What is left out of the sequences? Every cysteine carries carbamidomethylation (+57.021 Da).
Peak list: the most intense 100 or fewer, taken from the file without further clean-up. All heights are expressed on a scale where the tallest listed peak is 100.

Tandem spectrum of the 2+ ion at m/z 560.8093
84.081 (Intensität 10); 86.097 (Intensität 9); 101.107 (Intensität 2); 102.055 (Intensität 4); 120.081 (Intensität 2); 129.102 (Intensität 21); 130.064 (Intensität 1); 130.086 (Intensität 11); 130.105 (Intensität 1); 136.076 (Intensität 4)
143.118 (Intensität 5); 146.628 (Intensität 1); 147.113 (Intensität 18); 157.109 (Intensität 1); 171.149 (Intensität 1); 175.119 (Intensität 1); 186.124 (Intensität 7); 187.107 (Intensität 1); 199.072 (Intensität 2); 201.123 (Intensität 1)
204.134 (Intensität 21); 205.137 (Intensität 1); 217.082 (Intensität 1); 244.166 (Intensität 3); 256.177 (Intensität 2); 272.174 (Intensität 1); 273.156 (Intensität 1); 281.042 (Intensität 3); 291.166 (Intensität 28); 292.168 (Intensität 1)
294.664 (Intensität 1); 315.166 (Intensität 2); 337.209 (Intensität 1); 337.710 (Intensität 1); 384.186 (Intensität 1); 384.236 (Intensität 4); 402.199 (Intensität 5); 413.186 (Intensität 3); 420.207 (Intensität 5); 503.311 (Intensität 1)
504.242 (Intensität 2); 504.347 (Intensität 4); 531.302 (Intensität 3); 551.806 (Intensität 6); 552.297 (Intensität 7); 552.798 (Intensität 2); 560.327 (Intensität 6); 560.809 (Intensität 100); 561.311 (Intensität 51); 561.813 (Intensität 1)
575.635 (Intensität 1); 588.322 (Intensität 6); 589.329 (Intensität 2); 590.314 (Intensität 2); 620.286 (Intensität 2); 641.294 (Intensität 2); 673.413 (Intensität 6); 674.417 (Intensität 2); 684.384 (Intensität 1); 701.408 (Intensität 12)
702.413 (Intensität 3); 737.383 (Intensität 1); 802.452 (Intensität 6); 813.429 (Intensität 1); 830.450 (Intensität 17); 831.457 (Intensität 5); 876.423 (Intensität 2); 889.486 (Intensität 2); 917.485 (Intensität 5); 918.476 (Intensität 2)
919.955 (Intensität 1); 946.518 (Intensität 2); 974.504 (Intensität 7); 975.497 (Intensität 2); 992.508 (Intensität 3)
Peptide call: RVQFGIESGK, near certain
Modified residues: none
Chemical formula: C49H81N15O15
Error: +0.3 ppm
Matched intensity: 88%
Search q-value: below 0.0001
Source protein: Pyruvate kinase PKLR (Pklr, P53657)
Neutral mass: 1119.604 Da
Stretches of unproven order: R1-V2
Labelled peaks:
  84.081 immonium K-17
  86.097 immonium L/I
  101.107 immonium K
  102.055 immonium E
  120.081 immonium F
  129.102 y1-18
  130.086 y1-17
  130.105 y1-18+i
  147.113 y1
  186.124 y2-18
  187.107 y2-17
  199.072 int(ES-18)
  204.134 y2
  205.137 y2+i
  217.082 int(ES)
  256.177 b2
  273.156 y3-18
  291.166 y3
  292.168 y3+i
  294.664 b5^2
  384.236 b3
  402.199 y4-18
  420.207 y4
  503.311 a4
  531.302 b4
  551.806 parent-18^2
  552.297 parent-17^2
  552.798 parent-17^2+i
  560.327 a5
  560.809 parent^2
  561.311 parent^2+i
  561.813 parent^2+2i
  588.322 b5
  589.329 b5+i
  590.314 y6
  673.413 a6
  674.417 a6+i
  684.384 b6-17
  701.408 b6
  702.413 b6+i
  737.383 y7
  802.452 a7
  813.429 b7-17
  830.450 b7
  831.457 b7+i
  889.486 a8
  917.485 b8
  974.504 b9

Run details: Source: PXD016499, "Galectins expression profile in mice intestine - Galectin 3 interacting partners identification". Sample origin: Mus musculus. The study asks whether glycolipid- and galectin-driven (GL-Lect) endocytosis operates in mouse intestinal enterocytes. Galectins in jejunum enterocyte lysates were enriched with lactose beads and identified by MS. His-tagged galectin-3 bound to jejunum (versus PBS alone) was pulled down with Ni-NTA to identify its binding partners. Conditions of this sample: strain: C57BL/6; material: jejunum enterocytes. Cleaved with trypsin. The technique used to fragment the peptides was HCD.